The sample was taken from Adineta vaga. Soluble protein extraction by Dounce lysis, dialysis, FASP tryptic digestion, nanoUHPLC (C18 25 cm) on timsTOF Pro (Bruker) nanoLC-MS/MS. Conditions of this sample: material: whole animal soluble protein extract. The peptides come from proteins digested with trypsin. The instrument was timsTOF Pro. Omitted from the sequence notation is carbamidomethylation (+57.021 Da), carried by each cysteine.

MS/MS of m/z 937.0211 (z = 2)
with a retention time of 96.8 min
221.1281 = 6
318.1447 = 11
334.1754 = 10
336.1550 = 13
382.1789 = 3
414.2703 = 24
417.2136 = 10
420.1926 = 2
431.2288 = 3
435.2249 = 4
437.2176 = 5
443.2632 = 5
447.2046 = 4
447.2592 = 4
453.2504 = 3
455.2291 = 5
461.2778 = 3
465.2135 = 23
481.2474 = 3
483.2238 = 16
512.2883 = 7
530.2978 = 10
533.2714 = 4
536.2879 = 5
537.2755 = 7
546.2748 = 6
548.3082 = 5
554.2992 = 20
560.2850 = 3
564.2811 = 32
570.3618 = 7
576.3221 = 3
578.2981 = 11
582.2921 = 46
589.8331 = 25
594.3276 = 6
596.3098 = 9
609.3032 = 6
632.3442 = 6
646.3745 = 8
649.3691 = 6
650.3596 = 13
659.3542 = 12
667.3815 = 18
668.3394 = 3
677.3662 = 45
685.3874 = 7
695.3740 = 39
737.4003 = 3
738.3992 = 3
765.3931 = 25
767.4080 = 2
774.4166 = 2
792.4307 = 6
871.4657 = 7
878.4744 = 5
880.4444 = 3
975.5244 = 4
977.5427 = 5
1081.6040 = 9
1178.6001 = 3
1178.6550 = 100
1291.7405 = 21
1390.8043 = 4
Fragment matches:
m/z 414.2703: y4
m/z 570.3618: y6
m/z 685.3874: y7
m/z 871.4657: y8
m/z 1081.6040: y10
m/z 1178.6550: y11
m/z 589.8331: y11^2
m/z 1291.7405: y12
m/z 646.3745: y12^2
m/z 1390.8043: y13
m/z 336.1550: b3
m/z 483.2238: b4
m/z 582.2921: b5
m/z 695.3740: b6
m/z 792.4307: b7
m/z 667.3815: y7-H2O
m/z 318.1447: b3-H2O
m/z 465.2135: b4-H2O
m/z 564.2811: b5-H2O
m/z 677.3662: b6-H2O
m/z 774.4166: b7-H2O
m/z 221.1281: a2
m/z 455.2291: a4
m/z 554.2992: a5
m/z 334.1754: int SFV
m/z 382.1789: int FSF
m/z 447.2592: int SFVL
m/z 481.2474: int FSFV
m/z 609.3032: int PPIWD
m/z 668.3394: int PIWDGV
Possible identities: {"TFSFVLPPIWDGVPIGK": 0.99}
Monoisotopic mass: 1872.0186 Da | Bonds covered: 9 of 16 | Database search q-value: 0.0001 | Observed mass: 1872.028 Da | Residues the ladder does not order: T1-S3, P8-I9, G12-V13, P14-K17